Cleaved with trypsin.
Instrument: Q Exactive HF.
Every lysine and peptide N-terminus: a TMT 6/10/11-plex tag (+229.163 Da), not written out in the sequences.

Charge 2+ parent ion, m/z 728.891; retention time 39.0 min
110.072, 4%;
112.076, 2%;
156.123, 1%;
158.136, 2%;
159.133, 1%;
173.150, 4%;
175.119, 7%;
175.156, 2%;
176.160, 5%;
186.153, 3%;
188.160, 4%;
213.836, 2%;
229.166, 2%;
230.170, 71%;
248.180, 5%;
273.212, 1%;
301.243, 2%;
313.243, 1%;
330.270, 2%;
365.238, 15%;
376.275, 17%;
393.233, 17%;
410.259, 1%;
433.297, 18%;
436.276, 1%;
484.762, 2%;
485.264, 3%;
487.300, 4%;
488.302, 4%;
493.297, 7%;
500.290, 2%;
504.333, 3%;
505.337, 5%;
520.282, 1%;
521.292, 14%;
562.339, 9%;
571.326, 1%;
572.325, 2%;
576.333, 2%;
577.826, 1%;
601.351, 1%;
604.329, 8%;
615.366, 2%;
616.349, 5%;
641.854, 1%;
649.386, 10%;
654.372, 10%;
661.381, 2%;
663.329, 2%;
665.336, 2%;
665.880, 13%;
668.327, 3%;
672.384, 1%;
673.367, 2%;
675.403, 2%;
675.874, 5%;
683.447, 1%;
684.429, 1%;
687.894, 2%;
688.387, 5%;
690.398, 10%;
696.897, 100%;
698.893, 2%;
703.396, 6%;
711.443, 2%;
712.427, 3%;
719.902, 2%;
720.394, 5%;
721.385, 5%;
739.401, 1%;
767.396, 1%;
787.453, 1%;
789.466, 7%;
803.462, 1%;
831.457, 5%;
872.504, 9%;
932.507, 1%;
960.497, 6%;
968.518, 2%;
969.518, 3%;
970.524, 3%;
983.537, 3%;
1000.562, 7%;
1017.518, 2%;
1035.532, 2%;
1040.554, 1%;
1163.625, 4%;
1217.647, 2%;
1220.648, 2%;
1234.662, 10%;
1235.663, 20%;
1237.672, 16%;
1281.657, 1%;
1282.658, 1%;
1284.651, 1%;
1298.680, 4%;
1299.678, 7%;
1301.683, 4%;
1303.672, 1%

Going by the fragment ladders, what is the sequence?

Precursor neutral mass is 1455.767 Da (m/z 728.891, charge state 2+).

y ions, from the C-terminus, starting at water plus a proton (19.018):
y1 376.275: +357.257 = K(+229.16)
y2 433.297: +57.022 = G
y3 562.339: +129.042 = E
y4 690.398: +128.059 = Q
y5 789.466: +99.068 = V
Taking the last y ion from MH+ leaves 667.31 = a stretch that the mass alone does not identify

Beginning at a proton (1.007), read the b ions from the N-terminus:
b1 393.233: +392.226 = Y with the terminal +229.16
b2 521.292: +128.059 = Q
b3 668.327: +147.035 = M(+15.99)
b4 767.396: +99.069 = V

Calculated mass 1455.780 Da; matched peptide YQM[Oxidation]VQEGK.

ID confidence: 0.99
Fragment ions: 230.170 is whole tag; 365.238 is a1; 376.275 is y1; 393.233 is b1; 433.297 is y2; 493.297 is a2; 521.292 is b2; 562.339 is y3; 604.329 is b3-CH4SO; 668.327 is b3; 672.384 is y4-H2O; 673.367 is y4-NH3; 690.398 is y4; 696.897 is p-CH4SO(2+); 703.396 is b4-CH4SO; 739.401 is a4; 767.396 is b4; 789.466 is y5; 831.457 is b5-CH4SO; 872.504 is y6-CH4SO; 960.497 is b6-CH4SO; 1000.562 is y7-CH4SO; 1017.518 is b7-CH4SO